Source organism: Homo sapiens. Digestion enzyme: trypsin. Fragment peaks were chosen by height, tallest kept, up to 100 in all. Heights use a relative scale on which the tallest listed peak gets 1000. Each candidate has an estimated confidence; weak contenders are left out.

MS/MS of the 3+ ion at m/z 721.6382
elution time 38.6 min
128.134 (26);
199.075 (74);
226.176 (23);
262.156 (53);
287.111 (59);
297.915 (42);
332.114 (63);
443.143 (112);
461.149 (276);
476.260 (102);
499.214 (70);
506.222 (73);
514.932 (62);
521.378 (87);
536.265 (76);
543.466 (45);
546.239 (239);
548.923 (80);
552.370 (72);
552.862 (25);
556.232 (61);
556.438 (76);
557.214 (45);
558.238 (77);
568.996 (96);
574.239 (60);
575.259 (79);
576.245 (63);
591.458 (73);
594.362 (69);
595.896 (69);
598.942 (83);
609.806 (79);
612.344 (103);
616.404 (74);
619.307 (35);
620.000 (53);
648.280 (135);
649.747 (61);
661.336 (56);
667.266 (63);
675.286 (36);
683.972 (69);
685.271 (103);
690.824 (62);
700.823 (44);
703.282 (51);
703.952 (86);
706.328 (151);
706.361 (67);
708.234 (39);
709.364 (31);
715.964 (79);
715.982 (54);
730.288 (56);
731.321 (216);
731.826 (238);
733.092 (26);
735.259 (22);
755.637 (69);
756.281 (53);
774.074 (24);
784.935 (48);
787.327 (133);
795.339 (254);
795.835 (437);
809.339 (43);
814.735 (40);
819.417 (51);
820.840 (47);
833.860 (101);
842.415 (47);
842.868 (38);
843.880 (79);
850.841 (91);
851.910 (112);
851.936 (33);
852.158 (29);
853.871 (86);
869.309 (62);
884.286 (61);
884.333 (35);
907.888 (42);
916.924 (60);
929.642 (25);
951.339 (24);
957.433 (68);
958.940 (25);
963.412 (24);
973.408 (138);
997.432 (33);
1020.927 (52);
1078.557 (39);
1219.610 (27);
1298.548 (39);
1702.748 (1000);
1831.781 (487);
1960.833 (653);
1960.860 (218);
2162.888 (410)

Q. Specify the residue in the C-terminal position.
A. Residue: arginine (R).

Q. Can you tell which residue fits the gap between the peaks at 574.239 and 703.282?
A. The distance between the peaks is 129.043, which fits the residue mass of glutamate (E), 129.043.

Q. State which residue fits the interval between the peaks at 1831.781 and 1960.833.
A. A difference of 129.052 is observed; it matches glutamate (E), residue mass 129.043.

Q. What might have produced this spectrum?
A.
1. DSEELEY[+79.9663]FNHISIEDSR (prob. 0.99)

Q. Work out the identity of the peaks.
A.
ion	m/z
y(13)	1702.748
y(15)	1960.833
y(14)	1831.781
y(12) 2+ isotope	795.835
p	2162.888
b(4)	461.149
y(12) 2+	795.339
a(5)	546.239
y(6)	706.328
b(4)-H2O	443.143
b(6)-H2O	685.271
p-NH3 3+	715.964
y(4)	506.222
b(3)	332.114
b(5)-H2O	556.232
b(5)	574.239
b(6)	703.282
y(7)	819.417
b(13)-NH3 2+	820.840
y(14)-NH3 2+	907.888
y(13)-H2O 2+	842.868
a(6)	675.286
y(5)	619.307

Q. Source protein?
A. Microprocessor complex subunit DGCR8 (DGCR8, Q8WYQ5), residues 591 to 607.